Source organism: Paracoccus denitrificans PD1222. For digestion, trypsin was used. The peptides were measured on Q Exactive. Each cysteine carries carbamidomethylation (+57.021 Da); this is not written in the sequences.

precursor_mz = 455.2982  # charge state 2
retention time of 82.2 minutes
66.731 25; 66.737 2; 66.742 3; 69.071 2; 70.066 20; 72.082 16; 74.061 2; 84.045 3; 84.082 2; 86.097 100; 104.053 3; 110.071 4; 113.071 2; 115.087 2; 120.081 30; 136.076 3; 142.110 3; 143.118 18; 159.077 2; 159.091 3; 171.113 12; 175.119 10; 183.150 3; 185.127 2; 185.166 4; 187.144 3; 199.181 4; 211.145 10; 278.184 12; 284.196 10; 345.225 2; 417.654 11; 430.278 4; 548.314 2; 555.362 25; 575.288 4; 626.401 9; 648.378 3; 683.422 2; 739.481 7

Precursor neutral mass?
908.582 Da, calculated as (m/z − 1.00728) × 2.

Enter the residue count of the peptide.
It contains 9 residues.

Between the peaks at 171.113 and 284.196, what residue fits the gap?
The separation is 113.083, consistent with leucine or isoleucine (L/I) at residue mass 113.084.

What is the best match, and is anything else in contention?
GLLAPLGIR
Conf.: high, 98%

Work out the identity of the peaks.
imm. P at 70.066; imm. L/I at 86.097; a2 at 143.118; b2 at 171.113; y1 at 175.119; int. PL-CO at 183.150; int. LA at 185.127; int. PL at 211.145; y5++ at 278.184; b3 at 284.196; y3 at 345.225; y5 at 555.362; y6 at 626.401; y7 at 739.481